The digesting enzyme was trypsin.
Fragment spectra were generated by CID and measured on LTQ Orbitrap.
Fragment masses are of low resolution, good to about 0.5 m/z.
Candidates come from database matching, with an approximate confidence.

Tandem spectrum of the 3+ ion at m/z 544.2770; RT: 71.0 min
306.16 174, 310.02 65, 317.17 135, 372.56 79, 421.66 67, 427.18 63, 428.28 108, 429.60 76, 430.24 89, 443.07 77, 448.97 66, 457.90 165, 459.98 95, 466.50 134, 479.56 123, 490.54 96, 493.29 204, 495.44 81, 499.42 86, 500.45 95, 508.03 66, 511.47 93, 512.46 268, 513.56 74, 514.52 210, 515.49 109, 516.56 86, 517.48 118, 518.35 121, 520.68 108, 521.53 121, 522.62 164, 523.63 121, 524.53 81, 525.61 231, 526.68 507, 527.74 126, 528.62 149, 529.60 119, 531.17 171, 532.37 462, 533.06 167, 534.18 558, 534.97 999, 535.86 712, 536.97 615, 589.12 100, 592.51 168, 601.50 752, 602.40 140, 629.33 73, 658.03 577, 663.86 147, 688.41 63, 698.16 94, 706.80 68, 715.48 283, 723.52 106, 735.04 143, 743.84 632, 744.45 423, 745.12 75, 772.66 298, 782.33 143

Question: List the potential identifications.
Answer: SGGDLESAQGKNQALR - 0.99

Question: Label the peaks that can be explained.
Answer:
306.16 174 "?", 310.02 65 "?", 317.17 135 "b(4)", 372.56 79 "?", 421.66 67 "?", 427.18 63 "?", 428.28 108 "?", 429.60 76 "?", 430.24 89 "b(5)", 443.07 77 "?", 448.97 66 "?", 457.90 165 "y(8) 2+", 459.98 95 "?", 466.50 134 "?", 479.56 123 "?", 490.54 96 "?", 493.29 204 "y(9) 2+", 495.44 81 "?", 499.42 86 "?", 500.45 95 "?", 508.03 66 "?", 511.47 93 "?", 512.46 268 "?", 513.56 74 "?", 514.52 210 "?", 515.49 109 "?", 516.56 86 "?", 517.48 118 "?", 518.35 121 "?", 520.68 108 "?", 521.53 121 "?", 522.62 164 "?", 523.63 121 "?", 524.53 81 "?", 525.61 231 "?", 526.68 507 "?", 527.74 126 "?", 528.62 149 "?", 529.60 119 "?", 531.17 171 "?", 532.37 462 "?", 533.06 167 "?", 534.18 558 "?", 534.97 999 "?", 535.86 712 "?", 536.97 615 "?", 589.12 100 "?", 592.51 168 "?", 601.50 752 "y(11) 2+ or y(5)", 602.40 140 "?", 629.33 73 "?", 658.03 577 "y(12) 2+", 663.86 147 "?", 688.41 63 "?", 698.16 94 "?", 706.80 68 "?", 715.48 283 "y(13) 2+", 723.52 106 "?", 735.04 143 "?", 743.84 632 "y(14) 2+", 744.45 423 "?", 745.12 75 "?", 772.66 298 "y(15) 2+", 782.33 143 "?"

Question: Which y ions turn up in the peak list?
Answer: y8, y9, y12, y13, y14 and y15.